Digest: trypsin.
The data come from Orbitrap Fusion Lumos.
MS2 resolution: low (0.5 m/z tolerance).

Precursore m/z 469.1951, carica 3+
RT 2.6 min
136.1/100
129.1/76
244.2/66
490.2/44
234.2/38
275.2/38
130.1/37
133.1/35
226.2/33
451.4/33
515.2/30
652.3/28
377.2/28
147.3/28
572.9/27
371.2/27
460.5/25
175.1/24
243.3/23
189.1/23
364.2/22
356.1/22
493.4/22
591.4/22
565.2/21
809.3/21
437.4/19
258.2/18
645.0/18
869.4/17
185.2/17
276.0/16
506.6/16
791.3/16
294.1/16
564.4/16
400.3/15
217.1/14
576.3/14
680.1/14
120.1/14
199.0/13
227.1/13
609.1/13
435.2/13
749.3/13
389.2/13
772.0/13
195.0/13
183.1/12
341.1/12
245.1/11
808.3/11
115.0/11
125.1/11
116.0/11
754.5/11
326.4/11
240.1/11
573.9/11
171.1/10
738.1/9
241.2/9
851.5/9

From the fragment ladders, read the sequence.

The precursor ion (m/z 469.1951, charge 3+) has a neutral mass of 1404.563 Da.

y series, reading in from the C-terminus, initial value water plus a proton (19.018):
y1 147.3: +128.3 = K/Q
y2 275.2: +127.9 = K/Q
y3 389.2: +114.0 = N
y4 490.2: +101.0 = T
y5 591.4: +101.2 = T
y6 754.5: +163.1 = Y
y7 869.4: +114.9 = D
From: last y ion; to: whole peptide (MH+); difference: 536.2 = a stretch that the mass alone does not identify

b ladder (N-terminus first), start = proton (1.007):
b(n) 377.2: +376.2 = a stretch that the mass alone does not identify
b(n) 652.3: +275.1 = a gap (could be C(+57.02) + D, or F + K/Q, or K/Q + M(+15.99), in either order)

The complement of y 869.4 lies 160.0 from b 377.2: C(+57.02)

That gives (376.2 Da)C(cam)DYTTN(K/Q)(K/Q); these steps do not settle the rest.

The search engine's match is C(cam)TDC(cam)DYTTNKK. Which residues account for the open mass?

The gap of 376.2 is C(cam)TD, calculated 376.105.
Calculated mass 1404.565 Da; observed 1404.563 Da.

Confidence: 99%
What each peak is:
129.1,y1-H2O
133.1,a1
136.1,Y immonium
147.3,y1
234.2,a2
244.2,b2-H2O
258.2,y2-NH3
275.2,y2
371.2,y3-H2O
377.2,b3
389.2,y3
435.2,y7 2+
490.2,y4
515.2,y8 2+
572.9,y9 2+
591.4,y5
652.3,b5
754.5,y6
869.4,y7